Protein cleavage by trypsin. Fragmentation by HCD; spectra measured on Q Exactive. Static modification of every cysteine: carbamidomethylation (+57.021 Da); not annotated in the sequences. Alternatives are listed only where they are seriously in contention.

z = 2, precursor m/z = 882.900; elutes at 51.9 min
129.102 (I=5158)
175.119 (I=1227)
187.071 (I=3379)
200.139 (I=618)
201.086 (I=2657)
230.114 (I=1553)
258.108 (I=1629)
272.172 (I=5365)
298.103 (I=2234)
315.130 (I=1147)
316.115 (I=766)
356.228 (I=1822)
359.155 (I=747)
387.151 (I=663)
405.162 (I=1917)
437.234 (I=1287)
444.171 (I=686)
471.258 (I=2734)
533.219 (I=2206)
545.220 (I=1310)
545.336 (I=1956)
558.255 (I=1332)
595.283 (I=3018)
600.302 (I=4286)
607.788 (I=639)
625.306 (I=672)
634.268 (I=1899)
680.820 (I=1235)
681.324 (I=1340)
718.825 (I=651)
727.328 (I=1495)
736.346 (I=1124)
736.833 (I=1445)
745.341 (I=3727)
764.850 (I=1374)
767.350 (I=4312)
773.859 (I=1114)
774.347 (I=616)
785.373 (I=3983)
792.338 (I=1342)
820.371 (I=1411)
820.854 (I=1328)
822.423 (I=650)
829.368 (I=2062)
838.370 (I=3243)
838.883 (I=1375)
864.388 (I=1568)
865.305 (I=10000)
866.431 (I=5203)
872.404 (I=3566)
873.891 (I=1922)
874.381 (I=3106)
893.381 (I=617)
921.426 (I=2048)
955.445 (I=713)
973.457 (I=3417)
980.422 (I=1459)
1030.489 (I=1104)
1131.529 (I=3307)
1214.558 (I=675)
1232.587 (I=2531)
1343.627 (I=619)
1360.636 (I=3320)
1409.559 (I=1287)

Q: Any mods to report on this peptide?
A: Yes; deamidation on N5.

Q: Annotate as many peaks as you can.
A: 129.102 a(2), 600.302 b(6), 785.373 b(8), 745.341 b(15)(2+), 872.404 b(9), 973.457 b(10), 187.071 int(EG), 1360.636 b(14), 1131.529 b(12), 838.370 b(17)(2+), 874.381 precursor-NH3(2+), 471.258 b(5), 201.086 y(2)-H2O, 1232.587 b(13), 298.103 int(EGE-H2O), 533.219 y(5), 829.368 b(17)-H2O(2+), 873.891 precursor-H2O(2+), 405.162 y(4), 634.268 y(6), 356.228 b(4), 258.108 y(3)-H2O, 230.114 int(TQ), 980.422 y(10), 736.833 b(15)-NH3(2+), 764.850 b(16)-H2O(2+), 792.338 y(8), 681.324 b(14)(2+) iso1, 1409.559 y(14), 680.820 b(14)(2+), 315.130 int(EGQ), 736.346 b(15)-H2O(2+), 773.859 b(16)(2+), 1030.489 b(11), 316.115 int(EGE), 359.155 int(TQE), 955.445 b(10)-H2O, 444.171 int(QEGE), 1214.558 b(13)-H2O, 387.151 y(4)-H2O, 607.788 b(13)-H2O(2+), 1343.627 b(14)-NH3, 200.139 a(3), 893.381 y(9)

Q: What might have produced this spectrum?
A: VGAKN[+0.9840]EGQSTGTTQEGEA
Posterior probability: 98%